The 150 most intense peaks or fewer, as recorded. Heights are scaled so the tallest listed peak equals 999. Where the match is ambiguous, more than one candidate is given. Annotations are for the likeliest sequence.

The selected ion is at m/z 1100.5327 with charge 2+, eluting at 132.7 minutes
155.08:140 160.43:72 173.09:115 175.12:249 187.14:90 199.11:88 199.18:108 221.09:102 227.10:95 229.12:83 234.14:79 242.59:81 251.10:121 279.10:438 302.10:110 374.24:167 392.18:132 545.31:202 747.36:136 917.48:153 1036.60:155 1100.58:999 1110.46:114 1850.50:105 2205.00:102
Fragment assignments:
mz,ion
374.24,y4
545.31,y6
747.36,y8
917.48,y10
279.10,b2
392.18,b3
251.10,a2
221.09,internal YG
302.10,internal GED
First choice: YDLYGEDALKDGISDGNGGLK [0.90]
Molecular formula: C95H146N24O36; Matched intensity: 37%; Cleavages seen: 6 of 20; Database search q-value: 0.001; Cleavage: one end was not made by the enzyme; Residues the ladder does not order: Y1-D2, Y4-D11, G12-I13, S14-D15, G16-N17, G18-K21

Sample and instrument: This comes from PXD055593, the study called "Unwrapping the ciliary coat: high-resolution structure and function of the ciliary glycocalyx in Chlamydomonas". The sample was obtained from Chlamydomonas reinhardtii. The study characterises the ciliary glycocalyx of Chlamydomonas reinhardtii, whose main component is the mucin-like glycoprotein FMG1B, using cryo-EM, cryo-ET and proteomics, and compares wild type with fmg1b and fmg1a-fmg1b mutants. The runs deposited here are in-source CID LC-MS/MS analyses of isolated cilia from the wild-type strain, used to identify N-glycosites of FMG1B. Conditions of this sample: strain: M32; genotype: wild type; material: isolated cilia. Peptides were produced with trypsin as the protease. The peptide ions were fragmented by HCD; the mass spectrometer was Q Exactive HF.